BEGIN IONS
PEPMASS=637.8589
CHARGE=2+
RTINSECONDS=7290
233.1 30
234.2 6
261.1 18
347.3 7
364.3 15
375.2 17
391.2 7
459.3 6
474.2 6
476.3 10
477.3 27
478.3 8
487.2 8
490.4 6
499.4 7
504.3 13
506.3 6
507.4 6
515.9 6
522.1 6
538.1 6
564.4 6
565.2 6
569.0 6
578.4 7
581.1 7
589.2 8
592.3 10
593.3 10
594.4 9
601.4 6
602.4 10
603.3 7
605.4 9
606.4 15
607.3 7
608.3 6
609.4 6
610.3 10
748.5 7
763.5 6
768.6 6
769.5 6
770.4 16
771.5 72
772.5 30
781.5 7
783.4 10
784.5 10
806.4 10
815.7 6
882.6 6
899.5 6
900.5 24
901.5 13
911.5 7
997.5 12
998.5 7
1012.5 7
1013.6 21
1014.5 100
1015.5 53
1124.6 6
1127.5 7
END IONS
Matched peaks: y3 = 364.3; y4 = 477.3; y6 = 771.5; y7 = 900.5; y8 = 1014.5; y9++ = 564.4; b2 = 261.1; b3 = 375.2; b4 = 504.3; b7 = 911.5; b9 = 1124.6; y4-H2O = 459.3; b4-NH3 = 487.2; a2 = 233.1; a4 = 476.3; y8-NH3 or a8 = 997.5; y4 isotope = 478.3; y6 isotope = 772.5; y7 isotope = 901.5; y8 isotope = 1015.5
Potential peptides: {"FLNEFFLNVK[Label:2H(4)]": "99%"}
Theoretical neutral mass: 1273.7009 Da | Precursor error: +1.9 ppm | Cleavages seen: 7 of 9 | Protein match: Cysteine--tRNA ligase, cytoplasmic (CARS1, P49589) | Location: 458-467 | Residues the ladder does not order: N8-V9

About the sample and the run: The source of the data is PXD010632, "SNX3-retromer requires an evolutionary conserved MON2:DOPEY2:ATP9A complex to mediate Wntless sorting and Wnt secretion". Sample organism: Homo sapiens. SILAC-labelled (light/medium/heavy) RPE-1 cells lysed in NP40 buffer; GFP nanotrap immunoisolation; pooled beads eluted in LDS buffer; SDS-PAGE separation; LC-MS/MS on LTQ Orbitrap Velos. Sample details: strain: RPE-1; material: cell lysate; extract: GFP nanotrap immunoprecipitation; silac channels: GFP (light), GFP-SNX3 (medium), GFP-SNX12 (heavy). Digested with trypsin. Fragmentation was carried out by CID, with LTQ Orbitrap Velos as the instrument. Fragment m/z values are accurate only to about 0.5.